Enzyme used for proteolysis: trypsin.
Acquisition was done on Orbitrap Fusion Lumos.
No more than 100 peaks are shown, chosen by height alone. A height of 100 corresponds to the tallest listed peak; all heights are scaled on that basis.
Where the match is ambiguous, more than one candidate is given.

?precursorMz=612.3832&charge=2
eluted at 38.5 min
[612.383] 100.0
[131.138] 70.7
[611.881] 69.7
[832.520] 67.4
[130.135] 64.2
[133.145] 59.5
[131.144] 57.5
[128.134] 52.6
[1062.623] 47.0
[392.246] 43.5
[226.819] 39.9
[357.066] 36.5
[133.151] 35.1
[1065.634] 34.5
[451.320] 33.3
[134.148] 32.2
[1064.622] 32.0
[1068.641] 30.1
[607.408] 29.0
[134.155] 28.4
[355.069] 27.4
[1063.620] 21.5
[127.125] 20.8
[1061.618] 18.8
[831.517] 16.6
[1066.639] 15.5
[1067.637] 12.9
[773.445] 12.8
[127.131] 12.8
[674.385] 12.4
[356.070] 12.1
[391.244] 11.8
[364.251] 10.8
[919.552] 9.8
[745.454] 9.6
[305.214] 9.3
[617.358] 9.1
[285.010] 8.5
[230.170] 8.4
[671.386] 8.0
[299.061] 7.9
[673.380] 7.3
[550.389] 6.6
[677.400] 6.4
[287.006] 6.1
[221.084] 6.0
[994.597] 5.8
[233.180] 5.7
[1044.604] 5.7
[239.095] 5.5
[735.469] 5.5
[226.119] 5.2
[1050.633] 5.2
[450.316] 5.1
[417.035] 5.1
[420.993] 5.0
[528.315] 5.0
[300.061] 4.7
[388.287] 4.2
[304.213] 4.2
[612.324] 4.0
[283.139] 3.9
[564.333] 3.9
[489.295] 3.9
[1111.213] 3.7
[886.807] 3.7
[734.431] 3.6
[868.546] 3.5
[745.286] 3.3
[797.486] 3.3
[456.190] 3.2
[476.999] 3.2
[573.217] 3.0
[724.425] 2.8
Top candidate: [TMTpro]-SPGGAVK[TMTpro]
Match probability: 55%
Could also be: [TMTpro]-SPGAGVK[TMTpro] (prob. 25%)
The peaks leave doubt about the order of one residue pair.
Observed mass: 1222.752 Da
Fragment matches for the first candidate: {"612.383": "p(2+)", "131.138": "reporter", "832.520": "y6", "130.135": "reporter", "133.145": "reporter", "131.144": "reporter", "128.134": "reporter", "392.246": "b1", "133.151": "reporter", "451.320": "y1", "134.148": "reporter", "134.155": "reporter", "127.125": "reporter", "773.445": "b6", "127.131": "reporter", "674.385": "b5", "364.251": "a1", "745.454": "a6", "305.214": "cleaved tag", "550.389": "y2", "735.469": "y5", "528.315": "b3-18", "283.139": "internal PGGA", "489.295": "b2"}